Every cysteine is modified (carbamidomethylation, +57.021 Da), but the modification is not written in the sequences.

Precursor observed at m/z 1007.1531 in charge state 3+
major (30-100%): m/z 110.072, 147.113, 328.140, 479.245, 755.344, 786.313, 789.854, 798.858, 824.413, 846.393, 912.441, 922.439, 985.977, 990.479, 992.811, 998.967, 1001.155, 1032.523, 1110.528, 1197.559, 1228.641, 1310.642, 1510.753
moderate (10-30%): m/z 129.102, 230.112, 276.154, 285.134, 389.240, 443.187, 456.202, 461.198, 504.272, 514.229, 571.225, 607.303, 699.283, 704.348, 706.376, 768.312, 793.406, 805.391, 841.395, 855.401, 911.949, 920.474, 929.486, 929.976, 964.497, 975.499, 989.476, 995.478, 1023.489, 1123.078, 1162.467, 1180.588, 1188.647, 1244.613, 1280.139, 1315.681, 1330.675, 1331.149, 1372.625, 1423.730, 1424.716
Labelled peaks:
mz,ion
110.072,Imm-H
129.102,y1-H2O
147.113,y1
230.112,internal TQ
443.187,b4-H2O
461.198,b4
479.245,y5
514.229,b5-H2O
607.303,y6
706.376,y7
755.344,b13(2+)
789.854,b14-H2O(2+)
793.406,y8
798.858,b14(2+)
824.413,y16(2+)
846.393,b15-H2O(2+)
855.401,b15(2+)
911.949,b16(2+)
920.474,y18-H2O(2+)
922.439,y9
929.486,y18(2+)
990.479,b18-NH3(2+)
998.967,b18(2+)
1001.155,prec-H2O(3+)
1023.489,y10
1110.528,y11
1162.467,b10
1197.559,y12
1244.613,y23(2+)
1280.139,y24(2+)
1310.642,y13
1372.625,b12
1423.730,y14
1510.753,y15
Proposed sequence: [+43.0058]-STQTAEDKEEPLHSIISSTESVQGSTSK, 0.99
Mods: carbamylation on the N-terminus; Explained intensity: 59%; Protein's organism: Homo sapiens; Stretches of unproven order: S1-T4, E6-E10, P11-L12, G24-S27

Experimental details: Sample organism: Homo sapiens. The peptide ions were fragmented by HCD.